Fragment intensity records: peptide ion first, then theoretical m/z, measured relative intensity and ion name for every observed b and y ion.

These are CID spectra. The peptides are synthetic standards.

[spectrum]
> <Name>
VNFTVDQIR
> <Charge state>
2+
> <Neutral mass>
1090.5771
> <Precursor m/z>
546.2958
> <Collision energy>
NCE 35
175.119 / 100 y1
214.119 / 380 b2
288.203 / 100 y2
361.187 / 360 b3
416.262 / 120 y3
439.740 / 230 y7 2+
462.235 / 220 b4
496.762 / 130 y8 2+
531.289 / 750 y4
561.303 / 120 b5
630.357 / 460 y5
676.330 / 80 b6
731.405 / 830 y6
804.389 / 70 b7
878.473 / 1000 y7
917.473 / 120 b8
992.516 / 40 y8

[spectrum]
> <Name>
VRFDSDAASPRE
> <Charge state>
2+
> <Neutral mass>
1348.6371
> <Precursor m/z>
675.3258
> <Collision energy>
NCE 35
256.177 / 40 b2
304.162 / 20 y2
401.214 / 90 y3
403.245 / 30 b3
416.693 / 10 y8 2+
475.222 / 10 b9 2+
488.246 / 90 y4
518.272 / 440 b4
547.741 / 20 y10 2+
559.283 / 90 y5
601.799 / 300 b11 2+
605.304 / 70 b5
625.792 / 30 y11 2+
630.321 / 1000 y6
720.331 / 790 b6
745.348 / 40 y7
791.368 / 50 b7
832.380 / 390 y8
862.405 / 90 b8
947.406 / 70 y9
949.437 / 180 b9
1094.475 / 160 y10
1202.591 / 10 b11

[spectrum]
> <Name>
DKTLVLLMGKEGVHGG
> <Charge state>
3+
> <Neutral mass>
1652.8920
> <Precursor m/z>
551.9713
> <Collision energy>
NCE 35
173.092 / 20 b3 2+
185.098 / 10 y4 2+
213.608 / 10 y5 2+
244.129 / 80 b2
270.120 / 70 y3
342.177 / 20 y7 2+
345.177 / 40 b3
369.188 / 30 y4
370.688 / 50 y8 2+
392.252 / 10 b7 2+
426.210 / 50 y5
436.208 / 100 y9 2+
457.773 / 30 b8 2+
458.261 / 60 b4
486.283 / 20 b9 2+
492.750 / 120 y10 2+
557.329 / 20 b5
598.826 / 100 y12 2+
614.852 / 20 b11 2+
643.363 / 20 b12 2+
655.368 / 350 y13 2+
670.413 / 100 b6
683.347 / 70 y7
692.897 / 80 b13 2+
705.892 / 1000 y14 2+
740.369 / 210 y8
761.427 / 50 b14 2+
783.497 / 250 b7
789.937 / 20 b15 2+
871.409 / 130 y9
914.538 / 40 b8
984.493 / 40 y10
1097.577 / 20 y11

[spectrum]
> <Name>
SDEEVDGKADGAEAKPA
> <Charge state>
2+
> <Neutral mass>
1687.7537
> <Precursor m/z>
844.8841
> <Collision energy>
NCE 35
315.203 / 40 y3
332.109 / 70 b3
386.240 / 70 y4
430.685 / 50 b8 2+
461.151 / 60 b4
479.254 / 20 y10 2+
507.764 / 30 y11 2+
515.282 / 260 y5
552.228 / 30 b11 2+
560.220 / 80 b5
565.278 / 20 y12 2+
586.320 / 30 y6
587.747 / 20 b12 2+
614.812 / 80 y13 2+
643.341 / 230 y7
652.268 / 30 b13 2+
675.247 / 120 b6
679.333 / 190 y14 2+
687.786 / 80 b14 2+
732.268 / 30 b7
743.855 / 680 y15 2+
751.834 / 90 b15 2+
758.368 / 80 y8
800.360 / 250 b16 2+
801.368 / 140 y16 2+
829.405 / 150 y9
860.363 / 30 b8
931.400 / 100 b9
957.500 / 50 y10
1014.521 / 220 y11
1046.427 / 250 b10
1103.449 / 20 b11
1129.548 / 150 y12
1174.486 / 290 b12
1228.617 / 80 y13
1303.528 / 240 b13
1357.659 / 80 y14
1374.566 / 1000 b14
1502.661 / 270 b15

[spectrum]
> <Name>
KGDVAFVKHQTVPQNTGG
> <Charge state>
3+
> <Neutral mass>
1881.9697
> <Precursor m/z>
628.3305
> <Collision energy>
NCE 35
234.108 / 22 y3
301.151 / 11 b3
348.151 / 22 y4
400.219 / 22 b4
491.777 / 22 b9 2+
555.806 / 172 b10 2+
573.263 / 806 y6
606.330 / 118 b11 2+
618.325 / 54 b6
633.333 / 11 y12 2+
655.864 / 1000 b12 2+
672.331 / 22 y7
704.391 / 22 b13 2+
717.393 / 54 b7
742.386 / 22 y14 2+
768.420 / 366 b14 2+
773.379 / 11 y8
791.920 / 65 y15 2+
825.442 / 516 b15 2+
845.488 / 32 b8
849.434 / 22 y16 2+
875.965 / 107 b16 2+
877.945 / 290 y17 2+
901.437 / 22 y9

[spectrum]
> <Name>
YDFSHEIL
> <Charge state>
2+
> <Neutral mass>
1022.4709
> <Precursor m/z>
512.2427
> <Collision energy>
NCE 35
245.186 / 46 y2
279.098 / 310 b2
373.198 / 23 y6 2+
374.229 / 23 y3
390.153 / 69 b6 2+
426.166 / 34 b3
446.695 / 563 b7 2+
598.320 / 115 y5
650.257 / 34 b5
745.388 / 517 y6
779.299 / 161 b6
860.415 / 57 y7
892.384 / 1000 b7

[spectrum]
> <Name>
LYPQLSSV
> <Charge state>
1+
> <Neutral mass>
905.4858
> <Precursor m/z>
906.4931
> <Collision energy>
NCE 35
502.266 / 20 b4
615.350 / 140 b5
630.346 / 1000 y6
702.382 / 130 b6
789.414 / 110 b7